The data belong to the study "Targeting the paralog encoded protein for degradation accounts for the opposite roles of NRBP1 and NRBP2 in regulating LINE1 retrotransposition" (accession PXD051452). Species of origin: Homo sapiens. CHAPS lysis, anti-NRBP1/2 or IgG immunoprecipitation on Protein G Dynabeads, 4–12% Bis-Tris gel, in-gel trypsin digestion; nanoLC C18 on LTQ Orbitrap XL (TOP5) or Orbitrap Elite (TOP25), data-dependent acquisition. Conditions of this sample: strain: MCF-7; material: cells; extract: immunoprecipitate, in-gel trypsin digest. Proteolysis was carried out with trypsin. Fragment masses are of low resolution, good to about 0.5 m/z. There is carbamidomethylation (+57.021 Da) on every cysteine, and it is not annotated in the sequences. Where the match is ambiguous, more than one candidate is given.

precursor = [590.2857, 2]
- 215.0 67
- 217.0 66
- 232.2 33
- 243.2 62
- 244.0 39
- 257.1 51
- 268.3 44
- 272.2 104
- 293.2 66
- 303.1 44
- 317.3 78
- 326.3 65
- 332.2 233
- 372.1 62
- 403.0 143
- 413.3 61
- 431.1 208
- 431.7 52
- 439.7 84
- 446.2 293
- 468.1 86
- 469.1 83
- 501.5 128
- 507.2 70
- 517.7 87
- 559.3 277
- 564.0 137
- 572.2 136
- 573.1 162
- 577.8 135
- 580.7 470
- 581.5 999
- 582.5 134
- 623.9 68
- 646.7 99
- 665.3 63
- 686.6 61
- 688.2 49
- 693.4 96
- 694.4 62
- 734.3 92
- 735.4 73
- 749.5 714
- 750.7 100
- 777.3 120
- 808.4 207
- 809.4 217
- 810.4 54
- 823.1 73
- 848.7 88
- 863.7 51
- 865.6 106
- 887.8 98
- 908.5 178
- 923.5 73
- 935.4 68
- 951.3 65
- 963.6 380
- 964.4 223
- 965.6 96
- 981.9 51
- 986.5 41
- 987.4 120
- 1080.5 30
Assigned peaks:
y3+ +AAR: 317.3
y4+ +E: 446.2
y5+ +L: 559.3
y6+ +W(+3.99): 749.5
y8+ +DV: 963.6
b2+ +SE: 217.0
b3+ +D: 332.2
b4+ +V: 431.1
b6+ +W(+3.99)L: 734.3
b4-H2O+: 413.3
b9-H2O+: 987.4
prec-H2O++: 581.5
y6+ isotope: 750.7
Putative peptide: SEDVW(+3.99)LEAAR [high]
Formula: C50H78N14O19 | Calculated monoisotopic mass: 1178.5568 Da | Share of listed intensity explained: 42% | Bond coverage: 6 of 9 | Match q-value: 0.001 | Taxon: Homo sapiens | Precursor neutral mass: 1178.557 Da | Stretches of unproven order: S1-E2, A8-R10